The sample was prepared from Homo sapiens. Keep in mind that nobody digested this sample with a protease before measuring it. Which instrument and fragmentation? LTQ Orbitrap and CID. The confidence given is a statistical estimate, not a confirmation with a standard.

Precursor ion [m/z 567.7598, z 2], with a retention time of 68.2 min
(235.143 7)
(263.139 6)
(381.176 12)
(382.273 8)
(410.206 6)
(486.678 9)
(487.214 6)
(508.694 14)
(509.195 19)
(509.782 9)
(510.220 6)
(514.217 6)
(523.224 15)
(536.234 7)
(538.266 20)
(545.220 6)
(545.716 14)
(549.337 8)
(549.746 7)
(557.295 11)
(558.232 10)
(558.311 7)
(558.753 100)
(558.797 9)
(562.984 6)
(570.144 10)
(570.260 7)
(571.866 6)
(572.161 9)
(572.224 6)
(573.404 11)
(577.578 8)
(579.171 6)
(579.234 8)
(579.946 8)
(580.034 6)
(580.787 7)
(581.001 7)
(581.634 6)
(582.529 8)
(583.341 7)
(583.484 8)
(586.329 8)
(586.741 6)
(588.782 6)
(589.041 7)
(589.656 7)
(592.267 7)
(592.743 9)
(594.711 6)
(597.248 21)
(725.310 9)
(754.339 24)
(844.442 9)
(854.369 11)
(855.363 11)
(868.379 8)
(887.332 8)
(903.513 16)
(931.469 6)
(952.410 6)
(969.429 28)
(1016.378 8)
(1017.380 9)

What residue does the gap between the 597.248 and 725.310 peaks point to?
The step is 128.062; glutamine (Q) has residue mass 128.059 and matches it.

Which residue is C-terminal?
Phenylalanine, i.e. F.

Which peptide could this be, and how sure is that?
YVFQSENTF (confidence 99%)

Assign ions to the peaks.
{"y3": 381.176, "y4": 510.220, "y5": 597.248, "y6": 725.310, "b2": 263.139, "b3": 410.206, "b4": 538.266, "b6": 754.339, "b7": 868.379, "b8": 969.429, "y5-H2O": 579.234, "y7-H2O": 854.369, "b8-NH3": 952.410, "a2": 235.143, "p-H2O^2": 558.753}

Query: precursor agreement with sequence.
Theoretical m/z 567.7587; mass error +1.9 ppm.

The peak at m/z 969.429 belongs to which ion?
The signal at m/z 969.429 corresponds to b8, namely the first 8 residues (YVFQSENT), charge 1+.

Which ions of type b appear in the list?
b2, b3, b4, b6, b7 and b8.